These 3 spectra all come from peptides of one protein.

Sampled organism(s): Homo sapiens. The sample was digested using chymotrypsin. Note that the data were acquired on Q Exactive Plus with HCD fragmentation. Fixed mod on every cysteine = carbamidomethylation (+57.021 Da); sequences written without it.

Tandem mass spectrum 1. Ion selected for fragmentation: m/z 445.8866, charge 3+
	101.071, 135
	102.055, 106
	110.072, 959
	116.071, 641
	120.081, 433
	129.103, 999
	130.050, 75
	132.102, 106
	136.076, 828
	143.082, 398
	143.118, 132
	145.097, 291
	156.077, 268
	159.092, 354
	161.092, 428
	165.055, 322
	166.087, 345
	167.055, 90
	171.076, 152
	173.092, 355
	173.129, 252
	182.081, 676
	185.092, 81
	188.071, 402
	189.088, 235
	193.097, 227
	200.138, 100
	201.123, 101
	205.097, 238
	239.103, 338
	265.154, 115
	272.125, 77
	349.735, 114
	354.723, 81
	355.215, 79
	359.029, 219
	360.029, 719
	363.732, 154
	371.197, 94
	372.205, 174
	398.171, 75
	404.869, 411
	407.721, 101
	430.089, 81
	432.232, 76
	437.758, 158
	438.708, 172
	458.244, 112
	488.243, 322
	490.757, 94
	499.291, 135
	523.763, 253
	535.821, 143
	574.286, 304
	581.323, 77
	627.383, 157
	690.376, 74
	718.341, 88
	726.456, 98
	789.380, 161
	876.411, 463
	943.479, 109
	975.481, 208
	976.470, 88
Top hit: STTAVSARYGHW
Chance of being right: 99%
Assigned peaks:
ion	m/z
y1	205.097
y5	718.341
y6	789.380
y7	876.411
y7++	438.708
y8	975.481
y8++	488.243
y9++	523.763
y10++	574.286
b2	189.088
b2-H2O	171.076
b3-H2O	272.125
a2	161.092
immonium H	110.072
immonium Y	136.076
immonium W	159.092

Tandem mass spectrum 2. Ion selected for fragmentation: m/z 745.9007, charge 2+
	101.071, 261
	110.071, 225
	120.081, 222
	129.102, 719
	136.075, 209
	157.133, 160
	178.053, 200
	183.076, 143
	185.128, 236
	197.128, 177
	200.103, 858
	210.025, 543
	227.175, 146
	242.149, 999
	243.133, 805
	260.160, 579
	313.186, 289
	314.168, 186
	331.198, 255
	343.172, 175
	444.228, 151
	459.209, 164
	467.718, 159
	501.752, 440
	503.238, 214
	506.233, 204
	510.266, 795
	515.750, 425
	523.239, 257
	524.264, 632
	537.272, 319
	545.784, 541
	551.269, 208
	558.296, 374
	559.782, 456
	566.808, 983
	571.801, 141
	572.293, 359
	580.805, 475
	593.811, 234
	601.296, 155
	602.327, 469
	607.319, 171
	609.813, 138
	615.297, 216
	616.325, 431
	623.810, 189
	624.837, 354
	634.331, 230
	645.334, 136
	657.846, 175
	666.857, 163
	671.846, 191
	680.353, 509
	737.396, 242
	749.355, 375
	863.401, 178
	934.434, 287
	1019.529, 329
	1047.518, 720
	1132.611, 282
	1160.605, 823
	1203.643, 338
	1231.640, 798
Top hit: RGEYKDNALLAQL
Chance of being right: 99%
Assigned peaks:
ion	m/z
y2	260.160
y3	331.198
b3	343.172
b4	506.233
b5	634.331
b6	749.355
b7	863.401
b8	934.434
b8++	467.718
b9	1047.518
b9++	524.264
b10	1160.605
b10++	580.805
b11	1231.640
b11++	616.325
b12++	680.353
y2-H2O	242.149
y2-NH3	243.133
y3-H2O	313.186
y3-NH3	314.168
b8-NH3++	459.209
b9-NH3++	515.750
b10-H2O++	571.801
b10-NH3++	572.293
b11-H2O++	607.319
b12-NH3++	671.846
a9	1019.529
a10	1132.611
a11	1203.643
internal AL-CO	157.133
internal AL	185.128
internal AQ	200.103
internal LL	227.175
immonium Q	101.071
immonium Y	136.075

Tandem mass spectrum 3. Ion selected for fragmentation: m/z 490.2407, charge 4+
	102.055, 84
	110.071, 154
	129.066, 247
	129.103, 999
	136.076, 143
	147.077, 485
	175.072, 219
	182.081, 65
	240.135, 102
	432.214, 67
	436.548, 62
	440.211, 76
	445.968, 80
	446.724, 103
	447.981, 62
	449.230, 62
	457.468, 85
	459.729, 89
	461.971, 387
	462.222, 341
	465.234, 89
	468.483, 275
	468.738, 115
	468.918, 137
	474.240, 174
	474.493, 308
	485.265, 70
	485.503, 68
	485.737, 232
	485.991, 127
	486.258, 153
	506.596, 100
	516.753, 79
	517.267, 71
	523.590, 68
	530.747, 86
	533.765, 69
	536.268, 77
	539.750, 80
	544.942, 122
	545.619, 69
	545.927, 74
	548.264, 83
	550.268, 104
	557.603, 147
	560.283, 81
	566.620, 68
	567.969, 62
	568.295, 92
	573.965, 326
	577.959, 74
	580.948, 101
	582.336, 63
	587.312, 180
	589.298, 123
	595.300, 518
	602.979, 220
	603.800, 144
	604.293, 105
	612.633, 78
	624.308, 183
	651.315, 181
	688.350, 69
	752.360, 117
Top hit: SSSKRMNTGEKTTM(ox)RDL
Chance of being right: 99%
Assigned peaks:
ion	m/z
y4	550.268
y5	651.315
y6	752.360
y9++	533.765
y13+++	523.590
y15+++	595.300
y16+++	624.308
y16++++	468.483
b2	175.072
b8++	446.724
b10++	539.750
b11++	603.800
b12+++	436.548
y5-CH4SO	587.312
y7-NH3++	432.214
b10-H2O++	530.747
a2	147.077
precursor-CH4SO++++	474.240
precursor-H2O++++	485.737
precursor-NH3++++	485.991
immonium E	102.055
y16++++ M+1	468.738
precursor-CH4SO++++ M+1	474.493

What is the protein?
Syntaxin-binding protein 1 (STXBP1, P61764).

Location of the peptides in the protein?
RGEYKDNALLAQL (192-204), SSSKRMNTGEKTTMRDL (311-327), STTAVSARYGHW (511-522).

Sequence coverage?
Residues covered: 42; residues in the protein: 594; coverage: 7%.